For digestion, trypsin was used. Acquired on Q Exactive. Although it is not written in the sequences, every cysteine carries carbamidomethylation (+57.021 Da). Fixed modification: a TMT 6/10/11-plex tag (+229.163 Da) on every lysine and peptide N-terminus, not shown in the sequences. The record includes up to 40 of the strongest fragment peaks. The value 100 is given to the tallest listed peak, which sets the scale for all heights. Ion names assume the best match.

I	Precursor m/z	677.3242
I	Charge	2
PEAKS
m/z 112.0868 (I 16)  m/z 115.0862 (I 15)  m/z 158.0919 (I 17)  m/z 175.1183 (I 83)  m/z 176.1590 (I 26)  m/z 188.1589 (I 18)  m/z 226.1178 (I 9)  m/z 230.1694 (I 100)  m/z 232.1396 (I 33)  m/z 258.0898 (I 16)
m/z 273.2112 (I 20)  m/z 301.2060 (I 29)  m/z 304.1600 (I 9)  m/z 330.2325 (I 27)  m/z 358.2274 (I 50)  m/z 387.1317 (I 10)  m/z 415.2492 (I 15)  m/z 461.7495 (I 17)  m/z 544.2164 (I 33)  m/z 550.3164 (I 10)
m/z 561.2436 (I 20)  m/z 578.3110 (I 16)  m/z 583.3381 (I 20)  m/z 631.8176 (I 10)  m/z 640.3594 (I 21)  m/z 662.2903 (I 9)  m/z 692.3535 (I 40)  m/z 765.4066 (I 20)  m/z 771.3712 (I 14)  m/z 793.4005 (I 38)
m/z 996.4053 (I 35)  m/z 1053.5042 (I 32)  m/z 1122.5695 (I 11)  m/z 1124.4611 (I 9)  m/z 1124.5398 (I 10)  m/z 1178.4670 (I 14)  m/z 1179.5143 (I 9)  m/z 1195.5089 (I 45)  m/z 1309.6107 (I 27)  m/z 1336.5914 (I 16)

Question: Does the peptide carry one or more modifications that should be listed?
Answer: No, there is none to report.

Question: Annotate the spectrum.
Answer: 175.1183 is y1 +R; 304.1600 is y2 +E; 561.2436 is y4 +PC; 662.2903 is y5 +T; 358.2274 is b1 +Q; 415.2492 is b2 +G; 578.3110 is b3 +Y; 692.3535 is b4 +N; 793.4005 is b5 +T; 1179.5143 is b8 +PCE; 158.0919 is y1-NH3; 544.2164 is y4-NH3; 330.2325 is a1; 550.3164 is a3; 765.4066 is a5; 258.0898 is internal PC; 387.1317 is internal PCE; 112.0868 is immonium R-NH3; 230.1694 is intact tag

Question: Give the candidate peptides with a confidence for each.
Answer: QGYNTPCER
Confidence: very high
Other candidates: none

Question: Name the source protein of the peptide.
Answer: Thyroglobulin type-1 domain-containing protein (NEMVEDRAFT_v1g107313, A7S7C3), residues 120 to 128.

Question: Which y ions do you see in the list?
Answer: y1, y2, y4 and y5.